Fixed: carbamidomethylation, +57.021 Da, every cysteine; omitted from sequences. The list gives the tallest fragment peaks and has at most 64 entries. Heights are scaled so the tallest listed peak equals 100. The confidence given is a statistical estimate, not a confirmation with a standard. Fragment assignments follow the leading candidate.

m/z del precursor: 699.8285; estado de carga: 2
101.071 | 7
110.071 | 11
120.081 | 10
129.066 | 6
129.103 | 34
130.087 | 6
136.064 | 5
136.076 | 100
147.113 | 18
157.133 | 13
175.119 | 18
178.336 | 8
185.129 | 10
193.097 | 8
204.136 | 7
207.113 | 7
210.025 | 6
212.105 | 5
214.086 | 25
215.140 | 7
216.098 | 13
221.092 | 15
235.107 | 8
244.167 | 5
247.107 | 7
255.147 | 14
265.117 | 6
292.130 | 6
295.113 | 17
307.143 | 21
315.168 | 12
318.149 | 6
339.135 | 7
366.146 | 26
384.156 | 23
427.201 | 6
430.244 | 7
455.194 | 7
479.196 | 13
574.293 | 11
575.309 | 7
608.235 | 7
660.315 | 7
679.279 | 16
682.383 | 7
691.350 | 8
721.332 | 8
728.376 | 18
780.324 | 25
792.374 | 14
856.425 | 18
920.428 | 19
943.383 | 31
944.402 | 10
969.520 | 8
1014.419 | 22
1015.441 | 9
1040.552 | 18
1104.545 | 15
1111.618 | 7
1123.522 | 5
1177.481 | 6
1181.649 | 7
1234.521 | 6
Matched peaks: 175.119 is y1; 430.244 is y4; 574.293 is y6; 721.332 is y7; 792.374 is y8; 920.428 is y9; 1104.545 is y11; 295.113 is b2; 366.146 is b3; 856.425 is y9-CH4SO; 969.520 is y10-CH4SO; 1040.552 is y11-CH4SO; 660.315 is b6-H2O; 101.071 is imm. Q; 120.081 is imm. F
Assignment: FM[Oxidation]ALQAM[Oxidation]GSPSAR, almost certain
Mods: oxidation on M2 and oxidation on M7
Error: -0.5 ppm
Intensity explained: 24%
Neutral mass: 1397.642 Da
Residues the ladder does not order: F1-M2, G8-S9, P10-A12

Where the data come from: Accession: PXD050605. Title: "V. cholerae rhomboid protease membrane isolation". The sample analysed here came from Vibrio cholerae O1 biovar El Tor str. N16961. Sample details: strain: N16961; material: membrane fraction; fraction: gel band 10. Digestion protease: trypsin. Measurements were performed with Orbitrap Fusion Lumos as the instrument.